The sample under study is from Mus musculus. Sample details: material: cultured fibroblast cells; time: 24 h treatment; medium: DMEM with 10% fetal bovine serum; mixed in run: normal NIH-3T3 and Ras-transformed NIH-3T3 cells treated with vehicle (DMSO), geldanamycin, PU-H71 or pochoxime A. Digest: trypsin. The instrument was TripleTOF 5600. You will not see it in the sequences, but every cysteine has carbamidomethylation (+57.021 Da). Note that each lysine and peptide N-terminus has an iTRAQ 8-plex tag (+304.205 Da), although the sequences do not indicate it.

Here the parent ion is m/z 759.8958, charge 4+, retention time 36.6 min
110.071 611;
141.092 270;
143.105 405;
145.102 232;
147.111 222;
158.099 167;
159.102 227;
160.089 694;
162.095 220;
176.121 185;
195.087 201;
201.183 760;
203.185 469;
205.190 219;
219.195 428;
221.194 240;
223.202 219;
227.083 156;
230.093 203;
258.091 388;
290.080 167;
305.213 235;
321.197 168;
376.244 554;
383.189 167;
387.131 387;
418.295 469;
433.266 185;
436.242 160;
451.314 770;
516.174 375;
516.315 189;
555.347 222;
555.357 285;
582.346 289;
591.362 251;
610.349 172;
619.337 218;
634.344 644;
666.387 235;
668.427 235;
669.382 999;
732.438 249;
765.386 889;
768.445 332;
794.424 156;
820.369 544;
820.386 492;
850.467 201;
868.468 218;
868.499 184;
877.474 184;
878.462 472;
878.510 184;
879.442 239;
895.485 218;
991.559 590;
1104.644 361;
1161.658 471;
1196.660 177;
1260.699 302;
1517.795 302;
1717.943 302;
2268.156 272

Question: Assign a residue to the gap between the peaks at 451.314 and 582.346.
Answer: That is a gap of 131.032, so it matches methionine (M) (residue mass 131.040).

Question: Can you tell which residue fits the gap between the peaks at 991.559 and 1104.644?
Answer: The gap is 113.085, which matches leucine or isoleucine (L/I), residue mass 113.084.

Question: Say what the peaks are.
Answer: 110.07 [imm H], 305.21 [cleaved tag], 376.24 [b1], 387.13 [internal-PCE], 433.27 [b2], 451.31 [y1], 516.17 [internal-PCEE], 582.35 [y2], 634.34 [b4], 669.38 [y3], 765.39 [b5], 768.45 [y4], 820.39 [y12(2+)], 850.47 [a6], 868.47 [b15-H2O(2+)], 877.47 [b15(2+)], 878.46 [b6], 991.56 [b7], 1104.64 [b8], 1161.66 [b9], 1260.70 [b10]

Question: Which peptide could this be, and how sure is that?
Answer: AGSNMLLIGVHGPTTPCEEVSMK (99%)

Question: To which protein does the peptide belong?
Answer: Filamin-B (Flnb, Q80X90), residues 2540 to 2562.